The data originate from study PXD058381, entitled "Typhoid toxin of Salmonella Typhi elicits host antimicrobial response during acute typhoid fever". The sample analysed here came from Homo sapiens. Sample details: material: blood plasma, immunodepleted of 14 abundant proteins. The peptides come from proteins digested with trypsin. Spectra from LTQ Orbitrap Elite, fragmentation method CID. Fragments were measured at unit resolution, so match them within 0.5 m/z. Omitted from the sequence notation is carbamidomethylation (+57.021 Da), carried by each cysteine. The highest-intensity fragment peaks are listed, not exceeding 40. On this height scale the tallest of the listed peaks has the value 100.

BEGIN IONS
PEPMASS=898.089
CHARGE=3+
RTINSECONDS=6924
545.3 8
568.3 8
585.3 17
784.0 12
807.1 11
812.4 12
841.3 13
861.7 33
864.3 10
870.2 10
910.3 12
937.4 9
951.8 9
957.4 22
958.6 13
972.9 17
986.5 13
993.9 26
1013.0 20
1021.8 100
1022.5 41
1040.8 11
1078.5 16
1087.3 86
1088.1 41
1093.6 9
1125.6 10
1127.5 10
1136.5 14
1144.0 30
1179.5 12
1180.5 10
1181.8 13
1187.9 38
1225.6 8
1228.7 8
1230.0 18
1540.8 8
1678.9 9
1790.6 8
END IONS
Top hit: TGCSLMGASVDSTLAFNTYVHFQGK with an M+1 precursor
Estimated confidence: highly likely
Theoretical neutral mass: 2690.2469 Da
Explained intensity: 35%
Bonds covered: 6 of 24
Protein match: Angiotensinogen (AGT, P01019)
Location: 254-278
Taxon: Homo sapiens
Measured neutral mass: 2691.245 Da (M+1 peak)
Assigned peaks: y14²⁺ = 807.1, y15²⁺ or y24³⁺ = 864.3, y17²⁺ = 957.4, y19²⁺ = 1021.8, y20²⁺ = 1087.3, y9 = 1093.6, y21²⁺ = 1144.0